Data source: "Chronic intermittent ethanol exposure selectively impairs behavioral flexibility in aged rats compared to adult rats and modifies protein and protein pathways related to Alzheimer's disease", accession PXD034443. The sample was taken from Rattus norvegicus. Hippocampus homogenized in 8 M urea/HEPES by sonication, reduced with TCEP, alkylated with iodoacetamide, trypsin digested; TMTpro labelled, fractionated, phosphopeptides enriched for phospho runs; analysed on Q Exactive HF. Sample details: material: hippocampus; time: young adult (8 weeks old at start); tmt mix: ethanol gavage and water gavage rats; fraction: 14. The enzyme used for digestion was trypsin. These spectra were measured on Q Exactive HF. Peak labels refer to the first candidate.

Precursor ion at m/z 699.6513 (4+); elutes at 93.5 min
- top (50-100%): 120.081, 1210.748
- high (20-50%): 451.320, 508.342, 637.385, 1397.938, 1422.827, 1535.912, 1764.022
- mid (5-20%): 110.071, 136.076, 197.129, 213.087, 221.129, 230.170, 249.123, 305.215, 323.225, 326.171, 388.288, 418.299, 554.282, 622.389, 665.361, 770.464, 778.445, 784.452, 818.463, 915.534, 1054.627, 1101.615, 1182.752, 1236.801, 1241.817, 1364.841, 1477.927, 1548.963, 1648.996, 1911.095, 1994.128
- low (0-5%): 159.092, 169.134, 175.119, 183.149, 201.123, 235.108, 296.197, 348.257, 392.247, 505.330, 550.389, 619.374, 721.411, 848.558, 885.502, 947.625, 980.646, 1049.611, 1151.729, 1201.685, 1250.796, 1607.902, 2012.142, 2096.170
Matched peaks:
- 1210.75: b5
- 120.08: imm(F)
- 1764.02: b10
- 508.34: y2
- 1422.83: b7
- 637.39: y3
- 451.32: y1
- 1535.91: b8
- 784.45: y4
- 1994.13: b12-H2O
- 1649.00: b9
- 305.22: whole tag
- 1182.75: a5
- 213.09: int PD
- 554.28: int PDLLD
- 326.17: int PDL
- 665.36: b3
- 249.12: int FT
- 221.13: int FT-CO
- 1911.10: b11
- 778.45: b4
- 885.50: y5
- 505.33: b2
- 619.37: y3-H2O
- 2012.14: b12
- 392.25: b1
Top candidate: [TMTpro]-SLC[Carbamidomethyl]LK[TMTpro]PDLLDFTFEGK[TMTpro] 0.99
PTMs: a TMTpro tag on the N-terminus, carbamidomethylation on C3, a TMTpro tag on K5 and a TMTpro tag on K16
Calculated mass: 2794.5761 Da
Precursor mass error: +0.0 ppm
Cleavages seen: 14 of 15
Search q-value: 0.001
Taxon: Rattus norvegicus
Neutral mass: 2794.576 Da
Peptide ends: one end was not made by the enzyme
Order not fixed by the main ion series: P6-D7